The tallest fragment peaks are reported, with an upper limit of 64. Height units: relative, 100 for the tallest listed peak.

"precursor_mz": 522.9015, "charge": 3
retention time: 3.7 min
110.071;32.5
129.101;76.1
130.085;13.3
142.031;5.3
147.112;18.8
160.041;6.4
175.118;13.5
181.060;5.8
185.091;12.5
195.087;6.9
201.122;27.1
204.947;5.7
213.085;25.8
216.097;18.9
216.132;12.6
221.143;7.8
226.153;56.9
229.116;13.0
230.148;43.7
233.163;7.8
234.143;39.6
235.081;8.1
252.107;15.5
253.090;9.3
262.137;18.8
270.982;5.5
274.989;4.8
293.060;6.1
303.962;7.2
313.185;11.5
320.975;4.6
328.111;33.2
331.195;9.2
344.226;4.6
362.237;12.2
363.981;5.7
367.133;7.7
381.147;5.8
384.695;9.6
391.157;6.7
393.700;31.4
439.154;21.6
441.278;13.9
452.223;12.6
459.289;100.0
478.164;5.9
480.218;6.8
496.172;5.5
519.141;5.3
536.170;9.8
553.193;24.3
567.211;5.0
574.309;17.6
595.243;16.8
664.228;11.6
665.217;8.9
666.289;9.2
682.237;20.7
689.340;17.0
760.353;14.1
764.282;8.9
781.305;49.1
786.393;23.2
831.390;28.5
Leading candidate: VENHDADPDDPKSK
Est. probability: 99%
Other possibilities: -
Chemical formula: C64H99N19O27
Calculated monoisotopic mass: 1565.6958 Da
Precursor error: -8.4 ppm
Explained intensity: 74%
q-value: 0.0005
Protein match: Rhamnogalacturonan lyase domain-containing protein (NITMOv2_3655, A0A0K2GHF5)
Measured neutral mass: 1565.683 Da
Fragment assignments:
110.071;32.5 "immonium H"
129.101;76.1 "y1-H2O"
130.085;13.3 "y1-NH3"
142.031;5.3 "none"
147.112;18.8 "y1"
160.041;6.4 "none"
175.118;13.5 "none"
181.060;5.8 "none"
185.091;12.5 "internal DP-CO"
195.087;6.9 "none"
201.122;27.1 "a2"
204.947;5.7 "none"
213.085;25.8 "internal DP"
216.097;18.9 "none"
216.132;12.6 "y2-H2O"
221.143;7.8 "y4-H2O^2"
226.153;56.9 "internal PK"
229.116;13.0 "b2"
230.148;43.7 "y4^2"
233.163;7.8 "none"
234.143;39.6 "y2"
235.081;8.1 "none"
252.107;15.5 "internal NH"
253.090;9.3 "internal HD"
262.137;18.8 "none"
270.982;5.5 "none"
274.989;4.8 "none"
293.060;6.1 "none"
303.962;7.2 "none"
313.185;11.5 "internal PKS"
320.975;4.6 "none"
328.111;33.2 "internal DPD"
331.195;9.2 "none"
344.226;4.6 "y3-H2O"
362.237;12.2 "y3"
363.981;5.7 "none"
367.133;7.7 "internal NHD"
381.147;5.8 "internal ENH"
384.695;9.6 "y7-H2O^2"
391.157;6.7 "b7^2"
393.700;31.4 "y7^2"
439.154;21.6 "internal HDAD"
441.278;13.9 "y4-H2O"
452.223;12.6 "a4"
459.289;100.0 "y4"
478.164;5.9 "none"
480.218;6.8 "b4"
496.172;5.5 "internal ENHD"
519.141;5.3 "none"
536.170;9.8 "none"
553.193;24.3 "none"
567.211;5.0 "none"
574.309;17.6 "y5"
595.243;16.8 "b5"
664.228;11.6 "none"
665.217;8.9 "none"
666.289;9.2 "none"
682.237;20.7 "none"
689.340;17.0 "y6"
760.353;14.1 "none"
764.282;8.9 "b7-NH3"
781.305;49.1 "b7"
786.393;23.2 "y7"
831.390;28.5 "none"

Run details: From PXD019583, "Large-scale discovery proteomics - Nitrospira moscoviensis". The origin of the sample is Nitrospira moscoviensis. Conditions of this sample: run type: fraction series; strain: M-1; genome: NZ_CP011801.1; material: cells; medium: NOB mineral salts medium with nitrite; setting: membrane bioreactor, steady state; extract: soluble protein fraction, high pH reversed-phase fractionated; fraction: high pH fraction 1. Enzyme used for proteolysis: trypsin. The mass spectrometer was Q Exactive.